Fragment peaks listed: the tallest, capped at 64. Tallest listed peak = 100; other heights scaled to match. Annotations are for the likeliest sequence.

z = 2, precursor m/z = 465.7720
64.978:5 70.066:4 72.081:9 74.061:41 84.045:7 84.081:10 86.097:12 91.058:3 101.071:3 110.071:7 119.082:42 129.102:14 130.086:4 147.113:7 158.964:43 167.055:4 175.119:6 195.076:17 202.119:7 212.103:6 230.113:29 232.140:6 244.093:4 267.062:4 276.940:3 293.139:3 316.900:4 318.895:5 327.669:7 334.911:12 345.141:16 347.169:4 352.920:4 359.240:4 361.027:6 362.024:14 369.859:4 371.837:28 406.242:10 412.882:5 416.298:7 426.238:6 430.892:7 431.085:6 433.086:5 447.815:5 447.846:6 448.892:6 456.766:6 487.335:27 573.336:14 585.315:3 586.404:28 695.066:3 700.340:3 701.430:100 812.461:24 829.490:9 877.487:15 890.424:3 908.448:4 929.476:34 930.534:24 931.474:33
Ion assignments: 72.081 V immonium, 74.061 a1, 84.045 Q-NH3 immonium, 84.081 K-NH3 immonium, 86.097 L/I immonium, 101.071 Q immonium, 129.102 y1-H2O, 130.086 y1-NH3, 147.113 y1, 202.119 a2, 212.103 b2-H2O, 230.113 b2, 244.093 internal-QD, 345.141 b3, 406.242 y7-H2O(2+), 416.298 y3, 456.766 prec-H2O(2+), 487.335 y4, 586.404 y5, 701.430 y6, 812.461 y7-NH3, 829.490 y7, 930.534 prec
Best candidate: TQDVALRK (99%)
Formula: C39H71N13O13
Theoretical neutral mass: 929.5294 Da
Mass error: +0.0 ppm
Bond coverage: 6 of 7
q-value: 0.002
Protein match: ABC uptake transporter, substrate-binding protein (NVIE_024150, A0A060HND3)
Protein positions: 168-175
Taxon: Nitrososphaera viennensis
Measured neutral mass: 929.529 Da

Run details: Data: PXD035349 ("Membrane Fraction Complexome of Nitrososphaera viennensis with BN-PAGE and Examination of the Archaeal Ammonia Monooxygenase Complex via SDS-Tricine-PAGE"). The sample was obtained from Nitrososphaera viennensis EN76. Sample conditions: strain: EN76; material: membrane fraction; medium: freshwater medium with ammonium chloride and pyruvate; setting: continuous bioreactor culture; extract: n-dodecyl-beta-D-maltoside solubilised membrane proteins, gel bands. Cleaved with trypsin. Data acquired on Q Exactive HF. The peak lists were processed by MaxQuant, which moves fragments of known charge to their 1+ m/z.